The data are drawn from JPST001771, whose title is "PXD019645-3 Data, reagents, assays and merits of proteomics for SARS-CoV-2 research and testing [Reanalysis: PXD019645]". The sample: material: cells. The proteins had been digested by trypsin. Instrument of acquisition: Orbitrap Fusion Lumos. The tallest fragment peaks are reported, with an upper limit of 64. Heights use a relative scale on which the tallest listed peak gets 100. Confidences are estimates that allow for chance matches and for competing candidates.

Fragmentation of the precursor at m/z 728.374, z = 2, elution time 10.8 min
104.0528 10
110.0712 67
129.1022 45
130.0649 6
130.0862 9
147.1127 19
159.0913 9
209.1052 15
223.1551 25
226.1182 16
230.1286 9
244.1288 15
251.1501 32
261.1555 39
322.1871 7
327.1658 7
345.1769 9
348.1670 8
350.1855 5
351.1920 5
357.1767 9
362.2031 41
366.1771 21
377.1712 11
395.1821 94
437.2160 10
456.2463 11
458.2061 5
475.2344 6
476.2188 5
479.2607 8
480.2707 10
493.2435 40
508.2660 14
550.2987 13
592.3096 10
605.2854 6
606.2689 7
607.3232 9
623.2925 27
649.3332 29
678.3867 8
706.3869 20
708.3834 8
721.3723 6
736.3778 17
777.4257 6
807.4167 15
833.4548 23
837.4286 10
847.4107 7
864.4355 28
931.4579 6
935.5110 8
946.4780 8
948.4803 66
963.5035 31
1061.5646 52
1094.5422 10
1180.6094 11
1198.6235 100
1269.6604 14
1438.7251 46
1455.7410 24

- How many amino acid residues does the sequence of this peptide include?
  A total of 13 residues.

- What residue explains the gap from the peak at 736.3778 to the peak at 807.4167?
  The gap comes to 71.0389. The residue that fits is alanine (A), residue mass 71.0371.

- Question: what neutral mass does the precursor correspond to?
  1454.733 Da, where the mass equals 2 times (m/z − 1.00728).

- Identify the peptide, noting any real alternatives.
  WAHLDIAGVMTNK, probability 99%

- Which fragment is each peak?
  1198.6235 y11+, 395.1821 b3+, 110.0712 H immonium, 948.4803 y9+, 1061.5646 y10+, 129.1022 y1-H2O+, 362.2031 y3+, 493.2435 y4+, 261.1555 y2+, 251.1501 HL internal, 963.5035 b9+, 649.3332 y6+, 864.4355 b8+, 623.2925 b5+, 223.1551 HL-CO internal, 1455.7410 parent+, 833.4548 y8+, 366.1771 HLD internal, 147.1127 y1+, 736.3778 b6+, 209.1052 AH internal, 244.1288 y2-NH3+, 807.4167 b7+, 508.2660 b4+, 1269.6604 y12+, 377.1712 b3-H2O+, 1180.6094 y11-H2O+, 104.0528 M immonium, 437.2160 AHLD internal, 480.2707 a4+, 1094.5422 b10+, 592.3096 y5+, 159.0913 W immonium, 130.0862 y1-NH3+, 357.1767 DIAG internal, 345.1769 y3-NH3+, 230.1286 a2+, 708.3834 a6+, 935.5110 a9+, 479.2607 HLDI internal, 322.1871 AHL internal, 605.2854 b5-H2O+, 475.2344 y4-H2O+, 931.4579 y9-NH3+, 476.2188 y4-NH3+

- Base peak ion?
  The identity of the m/z 1198.6235 peak is y11+: the last 11 residues (HLDIAGVMTNK), charge 1+.